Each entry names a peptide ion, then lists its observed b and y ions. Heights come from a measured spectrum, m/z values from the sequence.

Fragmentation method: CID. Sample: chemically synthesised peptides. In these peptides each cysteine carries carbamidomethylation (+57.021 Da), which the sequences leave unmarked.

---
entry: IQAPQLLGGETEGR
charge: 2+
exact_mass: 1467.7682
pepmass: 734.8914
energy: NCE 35
mass: [232.140, 242.150, 313.187, 361.183, 410.240, 462.231, 530.275, 538.298, 578.801, 591.273, 614.320, 648.295, 651.382, 678.349, 705.316, 764.466, 818.400, 821.488, 878.509, 931.484, 1007.552, 1059.543, 1108.600, 1156.596, 1227.633, 1237.642, 1294.664]
int: [3, 15, 24, 2, 2, 10, 4, 3, 55, 4, 76, 17, 18, 6, 99, 45, 29, 9, 3, 13, 7, 3, 3, 100, 58, 6, 2]
annotation: ["y2+", "b2+", "b3+", "y3+", "b4+", "y4+", "y10++", "b5+", "y11++", "y5+", "y12++", "y6+", "b6+", "y13++", "y7+", "b7+", "y8+", "b8+", "b9+", "y9+", "b10+", "y10+", "b11+", "y11+", "y12+", "b12+", "b13+"]

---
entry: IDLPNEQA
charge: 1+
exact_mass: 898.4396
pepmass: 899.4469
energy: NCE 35
mass: [347.156, 553.298, 558.252, 671.336, 682.341, 810.399]
int: [1, 2, 100, 38, 27, 46]
annotation: ["y3+", "b5+", "y5+", "y6+", "b6+", "b7+"]

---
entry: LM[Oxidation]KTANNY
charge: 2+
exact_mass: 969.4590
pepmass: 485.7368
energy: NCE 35
mass: [182.081, 261.127, 296.124, 338.178, 355.677, 389.222, 395.200, 410.167, 429.195, 490.269, 561.307, 582.252, 675.349, 710.347, 789.392, 857.382]
int: [30, 22, 17, 5, 5, 12, 53, 11, 17, 19, 12, 14, 27, 100, 14, 17]
annotation: ["y1+", "b2+", "y2+", "b6++", "y6++", "b3+", "b7++", "y3+", "y7++", "b4+", "b5+", "y5+", "b6+", "y6+", "b7+", "y7+"]

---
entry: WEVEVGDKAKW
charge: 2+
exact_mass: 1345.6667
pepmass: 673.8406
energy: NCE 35
mass: [205.097, 316.129, 333.192, 352.690, 402.224, 404.229, 415.198, 466.745, 472.230, 507.748, 516.280, 532.324, 544.240, 571.796, 580.801, 643.309, 647.351, 700.330, 704.373, 803.441, 815.357, 932.484, 943.452, 1014.489, 1031.552, 1142.584, 1160.595]
int: [6, 67, 11, 2, 3, 7, 26, 2, 2, 6, 46, 36, 30, 100, 32, 28, 11, 4, 72, 49, 20, 46, 9, 49, 75, 28, 7]
annotation: ["y1+", "b2+", "y2+", "y6++", "y7++", "y3+", "b3+", "y8++", "b8++", "b9++", "y9++", "y4+", "b4+", "b10++", "y10++", "b5+", "y5+", "b6+", "y6+", "y7+", "b7+", "y8+", "b8+", "b9+", "y9+", "b10+", "y10+"]

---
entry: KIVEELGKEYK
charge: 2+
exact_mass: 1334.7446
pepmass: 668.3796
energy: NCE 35
mass: [242.186, 310.176, 341.255, 433.735, 439.219, 470.297, 498.256, 513.795, 547.790, 567.314, 595.327, 599.340, 604.332, 624.335, 712.424, 737.419, 769.445, 866.462, 897.540, 995.504, 1026.583, 1094.573, 1189.646, 1207.657]
int: [7, 54, 10, 4, 11, 8, 5, 5, 26, 8, 18, 12, 87, 41, 21, 32, 10, 37, 24, 48, 49, 100, 30, 36]
annotation: ["b2+", "y2+", "b3+", "y7++", "y3+", "b4+", "y8++", "b9++", "y9++", "y4+", "b10++", "b5+", "y10++", "y5+", "b6+", "y6+", "b7+", "y7+", "b8+", "y8+", "b9+", "y9+", "b10+", "y10+"]

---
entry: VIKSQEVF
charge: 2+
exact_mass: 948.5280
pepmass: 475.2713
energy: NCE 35
mass: [166.086, 213.160, 214.647, 265.155, 341.255, 343.198, 369.195, 392.732, 394.197, 428.287, 556.345, 609.288, 685.388, 737.383, 784.456, 850.467]
int: [39, 42, 5, 7, 11, 3, 6, 46, 4, 2, 6, 18, 20, 100, 82, 3]
annotation: ["y1+", "b2+", "b4++", "y2+", "b3+", "b6++", "y6++", "b7++", "y3+", "b4+", "b5+", "y5+", "b6+", "y6+", "b7+", "y7+"]

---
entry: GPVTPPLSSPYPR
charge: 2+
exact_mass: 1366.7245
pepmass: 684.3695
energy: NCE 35
mass: [254.150, 355.198, 452.250, 458.748, 507.274, 532.288, 557.798, 619.320, 655.859, 662.387, 706.352, 749.419, 836.451, 916.489, 1013.541, 1096.567, 1114.589, 1213.658]
int: [4, 20, 2, 1, 94, 4, 20, 7, 1, 10, 4, 4, 3, 10, 100, 2, 17, 2]
annotation: ["b3+", "b4+", "b5+", "y8++", "y9++", "y4+", "y10++", "y5+", "y12++", "b7+", "y6+", "b8+", "b9+", "y8+", "y9+", "b11+", "y10+", "y11+"]

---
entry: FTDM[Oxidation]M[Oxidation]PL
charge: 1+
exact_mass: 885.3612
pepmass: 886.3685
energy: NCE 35
mass: [364.150, 376.190, 511.186, 523.225, 638.252, 658.221, 739.300, 755.274]
int: [3, 8, 10, 7, 8, 100, 2, 6]
annotation: ["b3+", "y3+", "b4+", "y4+", "y5+", "b5+", "y6+", "b6+"]

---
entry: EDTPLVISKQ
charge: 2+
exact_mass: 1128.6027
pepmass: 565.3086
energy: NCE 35
mass: [245.077, 275.171, 346.124, 362.203, 392.750, 443.177, 475.287, 492.274, 500.787, 556.261, 574.356, 655.330, 687.440, 768.414, 784.493, 855.446, 885.540, 983.541]
int: [2, 2, 5, 35, 5, 8, 50, 43, 11, 100, 9, 8, 4, 15, 12, 10, 4, 30]
annotation: ["b2+", "y2+", "b3+", "y3+", "y7++", "b4+", "y4+", "b9++", "y9++", "b5+", "y5+", "b6+", "y6+", "b7+", "y7+", "b8+", "y8+", "b9+"]

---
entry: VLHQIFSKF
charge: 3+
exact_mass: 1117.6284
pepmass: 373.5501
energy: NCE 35
mass: [166.086, 213.160, 239.642, 264.644, 294.181, 296.184, 321.186, 350.219, 381.213, 385.216, 453.745, 477.282, 478.277, 510.287, 528.282, 591.361, 641.366, 738.430, 769.424]
int: [43, 5, 3, 11, 16, 14, 3, 15, 16, 2, 57, 92, 15, 100, 41, 8, 2, 1, 3]
annotation: ["y1+", "b2+", "b4++", "y4++", "y2+", "b5++", "y5++", "b3+", "y3+", "y6++", "y7++", "b8++", "b4+", "y8++", "y4+", "b5+", "y5+", "b6+", "y6+"]

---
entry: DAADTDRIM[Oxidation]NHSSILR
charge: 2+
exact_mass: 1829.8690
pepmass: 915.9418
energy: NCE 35
mass: [621.840, 712.410, 729.878, 787.391, 826.453, 858.395]
int: [50, 14, 71, 7, 79, 100]
annotation: ["y10++", "y6+", "y12++", "y13++", "y7+", "b8+"]

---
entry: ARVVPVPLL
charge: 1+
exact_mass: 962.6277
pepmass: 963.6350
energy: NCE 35
mass: [327.214, 342.239, 426.282, 523.335, 538.360, 622.404, 637.428, 719.456, 832.540, 892.598]
int: [10, 100, 43, 10, 48, 62, 10, 14, 81, 5]
annotation: ["b3+", "y3+", "b4+", "b5+", "y5+", "b6+", "y6+", "b7+", "b8+", "y8+"]